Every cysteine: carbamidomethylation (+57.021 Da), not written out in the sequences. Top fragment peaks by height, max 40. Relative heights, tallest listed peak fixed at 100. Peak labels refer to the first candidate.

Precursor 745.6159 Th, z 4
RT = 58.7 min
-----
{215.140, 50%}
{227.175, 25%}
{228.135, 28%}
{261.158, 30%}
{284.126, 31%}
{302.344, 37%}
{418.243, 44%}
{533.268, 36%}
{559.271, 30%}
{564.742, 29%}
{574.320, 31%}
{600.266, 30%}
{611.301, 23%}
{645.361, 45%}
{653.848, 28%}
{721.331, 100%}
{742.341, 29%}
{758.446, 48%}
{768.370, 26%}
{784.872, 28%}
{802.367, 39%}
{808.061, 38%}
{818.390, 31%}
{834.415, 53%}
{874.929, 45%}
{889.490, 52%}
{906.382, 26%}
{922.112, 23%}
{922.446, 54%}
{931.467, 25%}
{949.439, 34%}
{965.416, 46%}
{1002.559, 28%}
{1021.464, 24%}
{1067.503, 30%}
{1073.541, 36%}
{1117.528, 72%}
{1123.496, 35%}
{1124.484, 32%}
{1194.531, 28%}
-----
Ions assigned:
y9-H2O^2+	533.268
y5	611.301
y6	742.341
y13^2+	784.872
y20^3+	808.061
y14^2+	834.415
b9-H2O	1067.503
Plausible peptides:
* EELDALREEVQVLNEELEVMHGQNR [low, 60%]
Precursor neutral mass: 2978.434 Da

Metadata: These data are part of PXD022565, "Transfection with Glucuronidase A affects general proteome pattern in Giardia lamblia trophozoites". The specimen is from Giardia duodenalis assemblage B. The proteins underwent trypsin digestion. Which instrument and fragmentation? Q Exactive HF and HCD.